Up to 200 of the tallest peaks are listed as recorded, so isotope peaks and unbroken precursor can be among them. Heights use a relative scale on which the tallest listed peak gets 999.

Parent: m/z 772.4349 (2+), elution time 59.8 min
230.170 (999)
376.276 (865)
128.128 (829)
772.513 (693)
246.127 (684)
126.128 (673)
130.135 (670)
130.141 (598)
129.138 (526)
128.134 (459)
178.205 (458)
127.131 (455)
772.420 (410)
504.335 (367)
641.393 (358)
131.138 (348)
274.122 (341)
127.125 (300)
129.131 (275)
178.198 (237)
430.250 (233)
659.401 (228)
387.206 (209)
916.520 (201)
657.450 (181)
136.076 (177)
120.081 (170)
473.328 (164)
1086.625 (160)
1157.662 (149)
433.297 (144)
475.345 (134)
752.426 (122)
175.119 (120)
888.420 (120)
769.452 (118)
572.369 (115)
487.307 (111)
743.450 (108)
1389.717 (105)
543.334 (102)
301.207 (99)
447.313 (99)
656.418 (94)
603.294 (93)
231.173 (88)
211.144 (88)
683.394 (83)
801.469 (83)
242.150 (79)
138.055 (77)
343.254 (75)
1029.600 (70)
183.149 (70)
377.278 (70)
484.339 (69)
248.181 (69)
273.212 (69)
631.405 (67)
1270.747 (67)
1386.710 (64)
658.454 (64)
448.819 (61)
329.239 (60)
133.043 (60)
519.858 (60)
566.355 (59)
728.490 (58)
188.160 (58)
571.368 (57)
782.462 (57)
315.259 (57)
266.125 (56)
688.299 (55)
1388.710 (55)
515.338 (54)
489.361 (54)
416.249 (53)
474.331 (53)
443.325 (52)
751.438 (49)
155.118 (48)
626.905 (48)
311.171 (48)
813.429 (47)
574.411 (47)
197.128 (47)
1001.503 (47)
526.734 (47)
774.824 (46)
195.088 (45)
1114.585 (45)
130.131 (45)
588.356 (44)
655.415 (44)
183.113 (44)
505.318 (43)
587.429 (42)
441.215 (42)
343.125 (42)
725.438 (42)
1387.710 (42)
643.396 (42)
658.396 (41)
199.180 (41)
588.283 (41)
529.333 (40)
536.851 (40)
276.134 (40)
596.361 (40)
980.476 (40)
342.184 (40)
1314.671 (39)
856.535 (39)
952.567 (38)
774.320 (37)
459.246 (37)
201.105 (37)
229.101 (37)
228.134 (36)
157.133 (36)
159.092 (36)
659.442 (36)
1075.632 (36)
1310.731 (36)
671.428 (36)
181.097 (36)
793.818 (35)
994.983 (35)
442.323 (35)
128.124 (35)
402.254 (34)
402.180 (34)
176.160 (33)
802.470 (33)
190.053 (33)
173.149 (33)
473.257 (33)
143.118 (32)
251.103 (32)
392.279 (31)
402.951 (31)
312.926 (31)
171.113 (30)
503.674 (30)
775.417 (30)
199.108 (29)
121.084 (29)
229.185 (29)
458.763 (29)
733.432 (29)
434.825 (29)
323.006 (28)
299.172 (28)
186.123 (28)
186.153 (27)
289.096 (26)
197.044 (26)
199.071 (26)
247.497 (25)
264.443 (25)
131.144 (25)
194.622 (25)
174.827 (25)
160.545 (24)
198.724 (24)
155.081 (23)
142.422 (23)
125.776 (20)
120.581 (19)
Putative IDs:
  C(cam)LLAGLFQHQK(tmt)	confident
Modifications: carbamidomethylation on C1 and a TMT 6/10/11-plex tag on K11; Monoisotopic mass: 1542.8544 Da; Share of listed intensity explained: 55%; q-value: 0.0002; Species: Mus musculus; Residues whose order the peaks leave open: C1-L2
Peak annotations:
| m/z | ion |
|---|---|
| 120.081 | Imm-F |
| 121.084 | Imm-F iso1 |
| 126.128 | tag reporter |
| 127.125 | tag reporter |
| 127.131 | tag reporter |
| 128.124 | tag reporter |
| 128.128 | tag reporter |
| 128.134 | tag reporter |
| 129.131 | tag reporter |
| 129.138 | tag reporter |
| 130.131 | tag reporter |
| 130.135 | tag reporter |
| 130.141 | tag reporter |
| 131.138 | tag reporter |
| 131.144 | tag reporter |
| 133.043 | a1 |
| 230.170 | cleaved tag |
| 231.173 | cleaved tag iso1 |
| 242.150 | internal LAG |
| 246.127 | a2 |
| 274.122 | b2 |
| 376.276 | y1 |
| 377.278 | y1 iso1 |
| 387.206 | b3 |
| 458.763 | y5++ |
| 487.307 | y2-NH3 |
| 504.335 | y2 |
| 641.393 | y3 |
| 751.438 | y4-H2O |
| 752.426 | y4-NH3 |
| 769.452 | y4 |
| 775.417 | b7 |
| 916.520 | y5 |
| 1029.600 | y6 |
| 1086.625 | y7 |
| 1157.662 | y8 |
| 1270.747 | y9 |

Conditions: Species of origin: Mus musculus. The sample: run type: fraction series; material: liver; genotype: Hlcs floxed; time: 24 h fasted; tmt mix: eGFP-injected control and iCre-injected Hlcs liver knockout; fraction: 11. Digested with trypsin. Acquired on Orbitrap Fusion Lumos with HCD.